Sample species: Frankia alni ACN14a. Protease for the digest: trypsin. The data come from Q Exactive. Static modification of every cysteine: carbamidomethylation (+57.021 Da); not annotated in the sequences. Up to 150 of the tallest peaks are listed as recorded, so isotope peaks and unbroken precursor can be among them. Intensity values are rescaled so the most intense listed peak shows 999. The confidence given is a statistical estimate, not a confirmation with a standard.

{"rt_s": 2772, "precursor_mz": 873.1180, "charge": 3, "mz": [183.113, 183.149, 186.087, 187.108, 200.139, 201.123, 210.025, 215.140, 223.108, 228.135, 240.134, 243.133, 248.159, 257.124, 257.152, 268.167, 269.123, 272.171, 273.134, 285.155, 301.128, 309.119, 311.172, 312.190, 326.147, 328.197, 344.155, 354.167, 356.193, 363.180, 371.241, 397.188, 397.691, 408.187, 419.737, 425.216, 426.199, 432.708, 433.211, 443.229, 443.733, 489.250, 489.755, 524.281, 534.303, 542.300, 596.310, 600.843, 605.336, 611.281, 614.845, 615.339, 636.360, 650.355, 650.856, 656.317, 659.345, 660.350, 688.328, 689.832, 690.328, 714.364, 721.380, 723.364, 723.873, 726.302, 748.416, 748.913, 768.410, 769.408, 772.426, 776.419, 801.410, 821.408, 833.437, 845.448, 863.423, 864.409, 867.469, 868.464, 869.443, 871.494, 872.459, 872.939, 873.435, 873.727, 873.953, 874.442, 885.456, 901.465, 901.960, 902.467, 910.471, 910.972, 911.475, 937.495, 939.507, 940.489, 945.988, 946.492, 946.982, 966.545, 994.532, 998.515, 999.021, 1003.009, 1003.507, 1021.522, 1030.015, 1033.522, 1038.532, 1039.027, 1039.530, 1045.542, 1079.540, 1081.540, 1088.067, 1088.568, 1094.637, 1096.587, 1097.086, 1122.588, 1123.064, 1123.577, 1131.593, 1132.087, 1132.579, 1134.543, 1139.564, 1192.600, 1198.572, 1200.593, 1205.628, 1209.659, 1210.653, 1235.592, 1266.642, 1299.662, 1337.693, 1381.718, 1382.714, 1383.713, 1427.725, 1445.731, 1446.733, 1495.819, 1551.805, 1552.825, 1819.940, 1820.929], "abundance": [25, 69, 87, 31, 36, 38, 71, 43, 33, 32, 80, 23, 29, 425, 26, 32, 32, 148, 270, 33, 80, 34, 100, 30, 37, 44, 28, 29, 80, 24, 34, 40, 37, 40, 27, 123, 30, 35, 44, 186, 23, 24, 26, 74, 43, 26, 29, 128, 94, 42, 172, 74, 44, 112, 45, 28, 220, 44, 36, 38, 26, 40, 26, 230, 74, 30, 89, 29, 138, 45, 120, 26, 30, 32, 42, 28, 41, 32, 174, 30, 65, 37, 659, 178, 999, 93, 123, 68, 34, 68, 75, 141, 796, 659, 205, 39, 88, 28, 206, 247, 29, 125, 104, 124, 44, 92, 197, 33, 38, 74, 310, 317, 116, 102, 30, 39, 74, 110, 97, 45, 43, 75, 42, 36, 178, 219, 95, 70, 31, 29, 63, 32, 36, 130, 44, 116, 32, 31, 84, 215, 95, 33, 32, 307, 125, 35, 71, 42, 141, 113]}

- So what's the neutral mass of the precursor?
  The neutral mass is 2616.332 Da, from (m/z − 1.00728) × 3.

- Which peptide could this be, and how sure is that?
  1) AGQVSVANAPGNGIGDDKVVYAYVPR | almost certain

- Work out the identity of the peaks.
  910.471 y17²⁺, 910.972 y17²⁺ 13C, 257.124 b3, 1039.027 y20²⁺ 13C, 1038.532 y20²⁺, 946.492 y18²⁺ 13C, 1132.087 y22²⁺ 13C, 1381.718 y12, 945.988 y18²⁺, 911.475 y17²⁺ 13C2, 1003.507 y19²⁺ 13C, 443.229 b5, 1131.593 y22²⁺, 867.469 y7, 272.171 y2, 902.467 y17-H2O²⁺ 13C2, 1819.940 y17, 768.410 y6, 1209.659 y10, 966.545 y8, 425.216 b5-H2O, 1039.530 y20²⁺ 13C2, 1820.929 y17 13C, 1088.568 y21²⁺ 13C, 1094.637 y9, 1132.579 y22²⁺ 13C2, 1382.714 y12 13C, 605.336 y5, 1003.009 y19²⁺, 186.087 int(GQ), 356.193 b4, 901.960 y17-H2O²⁺ 13C, 1122.588 y22-H2O²⁺, 1033.522 b22-H2O²⁺, 1088.067 y21²⁺, 524.281 b6-H2O, 1551.805 y14, 901.465 y17-H2O²⁺, 769.408 y6 13C, 328.197 a4, 1210.653 y10 13C, 534.303 y4, 1123.064 y22-NH3²⁺, 833.437 y15²⁺, 1030.015 y20-NH3²⁺, 326.147 int(PGNG), 200.139 int(QV-CO), 371.241 y3, 1383.713 y12 13C2, 285.155 int(GQV), 228.135 int(QV), 269.123 int(PGN), 187.108 int(VS), 1079.540 y21-NH3²⁺, 426.199 b5-NH3, 596.310 b7-NH3, 776.419 y14²⁺, 542.300 b6

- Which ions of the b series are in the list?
  b3, b4, b5 and b6.

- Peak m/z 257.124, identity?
  At m/z 257.124: b3, corresponding to the first 3 residues (AGQ), charge 1+.